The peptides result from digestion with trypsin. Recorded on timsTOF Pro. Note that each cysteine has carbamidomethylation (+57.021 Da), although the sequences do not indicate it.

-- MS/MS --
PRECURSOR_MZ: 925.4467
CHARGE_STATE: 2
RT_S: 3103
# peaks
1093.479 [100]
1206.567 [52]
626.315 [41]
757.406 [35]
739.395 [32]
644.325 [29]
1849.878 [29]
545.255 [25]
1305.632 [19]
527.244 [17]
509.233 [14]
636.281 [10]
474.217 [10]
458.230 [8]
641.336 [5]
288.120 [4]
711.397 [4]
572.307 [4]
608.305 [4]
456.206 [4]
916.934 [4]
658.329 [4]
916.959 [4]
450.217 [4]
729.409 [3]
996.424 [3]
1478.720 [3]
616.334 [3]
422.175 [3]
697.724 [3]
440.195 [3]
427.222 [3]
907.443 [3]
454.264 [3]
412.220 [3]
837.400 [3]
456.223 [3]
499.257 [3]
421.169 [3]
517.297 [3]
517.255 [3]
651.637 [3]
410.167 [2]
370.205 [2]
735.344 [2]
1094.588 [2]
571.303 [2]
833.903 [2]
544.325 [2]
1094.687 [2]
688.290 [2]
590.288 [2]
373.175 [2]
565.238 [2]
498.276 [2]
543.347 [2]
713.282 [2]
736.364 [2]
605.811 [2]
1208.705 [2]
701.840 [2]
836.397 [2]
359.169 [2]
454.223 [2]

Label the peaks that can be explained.
* 450.217 = y4+
* 565.238 = y5+ +D
* 636.281 = y6+ +A
* 735.344 = y7+ +V
* 836.397 = y8+ +T
* 996.424 = y9+ +C
* 1093.479 = y10+ +P
* 1206.567 = y11+ +L
* 1305.632 = y12+ +V
* 373.175 = b4+
* 474.217 = b5+ +T
* 545.255 = b6+ +A
* 644.325 = b7+ +V
* 757.406 = b8+ +L
* 456.206 = b5-H2O+
* 527.244 = b6-H2O+
* 626.315 = b7-H2O+
* 739.395 = b8-H2O+
* 729.409 = a8+
* 916.934 = precursor-NH3++
* 1849.878 = precursor+
* 288.120 = internal GET

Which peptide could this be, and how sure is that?
SVGETAVLPCTVADSTDK
Estimated probability: 0.99
Lower-ranked matches: none